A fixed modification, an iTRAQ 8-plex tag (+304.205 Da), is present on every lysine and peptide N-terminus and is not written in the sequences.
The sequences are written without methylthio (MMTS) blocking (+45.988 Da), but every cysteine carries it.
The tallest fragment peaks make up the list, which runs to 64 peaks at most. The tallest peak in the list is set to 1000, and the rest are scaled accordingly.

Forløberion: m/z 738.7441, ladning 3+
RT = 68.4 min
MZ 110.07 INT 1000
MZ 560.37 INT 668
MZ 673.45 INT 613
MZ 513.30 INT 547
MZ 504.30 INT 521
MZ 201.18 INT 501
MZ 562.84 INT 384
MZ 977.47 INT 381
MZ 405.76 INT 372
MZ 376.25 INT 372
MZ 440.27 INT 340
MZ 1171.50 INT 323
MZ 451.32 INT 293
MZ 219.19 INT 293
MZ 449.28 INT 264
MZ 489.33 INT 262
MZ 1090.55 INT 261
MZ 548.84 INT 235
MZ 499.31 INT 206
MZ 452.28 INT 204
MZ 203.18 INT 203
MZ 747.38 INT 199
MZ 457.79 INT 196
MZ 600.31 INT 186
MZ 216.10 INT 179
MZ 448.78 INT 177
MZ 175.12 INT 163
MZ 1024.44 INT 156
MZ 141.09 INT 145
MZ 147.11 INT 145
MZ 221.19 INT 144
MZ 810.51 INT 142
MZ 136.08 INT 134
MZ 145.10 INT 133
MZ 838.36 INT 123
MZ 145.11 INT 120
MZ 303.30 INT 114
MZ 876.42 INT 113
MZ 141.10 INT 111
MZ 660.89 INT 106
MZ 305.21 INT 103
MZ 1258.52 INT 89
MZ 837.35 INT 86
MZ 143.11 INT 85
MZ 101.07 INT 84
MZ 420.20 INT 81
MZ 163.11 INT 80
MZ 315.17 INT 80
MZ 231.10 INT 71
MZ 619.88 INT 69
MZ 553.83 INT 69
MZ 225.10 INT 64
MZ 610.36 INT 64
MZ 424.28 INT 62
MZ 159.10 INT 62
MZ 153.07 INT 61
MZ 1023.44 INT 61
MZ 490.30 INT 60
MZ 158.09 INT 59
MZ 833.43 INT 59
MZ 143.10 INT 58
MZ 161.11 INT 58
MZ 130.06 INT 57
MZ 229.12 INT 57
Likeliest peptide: AIALHSQVITEFCK [99%]
Mods: only the fixed ones
Calculated mass: 2213.2162 Da
Precursor error: -2.6 ppm
Peaks accounted for:
| m/z | ion |
|---|---|
| 101.07 | immonium Q |
| 110.07 | immonium H |
| 216.10 | int(SQ) |
| 225.10 | int(HS) |
| 231.10 | int(TE) |
| 315.17 | int(SQV) |
| 376.25 | b1+ |
| 405.76 | b5++ |
| 440.27 | b6-H2O++ |
| 449.28 | b6++ |
| 451.32 | y1+ |
| 489.33 | b2+ |
| 504.30 | b7-H2O++ |
| 513.30 | b7++ |
| 553.83 | b8-H2O++ |
| 560.37 | b3+ |
| 562.84 | b8++ |
| 600.31 | y2+ |
| 660.89 | b10-H2O++ |
| 673.45 | b4+ |
| 747.38 | y3+ |
| 810.51 | b5+ |
| 876.42 | y4+ |
| 977.47 | y5+ |
| 1090.55 | y6+ |

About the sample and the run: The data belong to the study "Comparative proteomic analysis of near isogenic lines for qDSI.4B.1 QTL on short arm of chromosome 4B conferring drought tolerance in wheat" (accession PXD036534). The sample analysed here came from Triticum aestivum. Conditions of this sample: strain: near-isogenic line pair qDSI.4B.1-8; material: flag leaf; time: 7 days after anthesis; fraction: 8. The proteins had been digested by trypsin. Analysis was carried out on Q Exactive HF.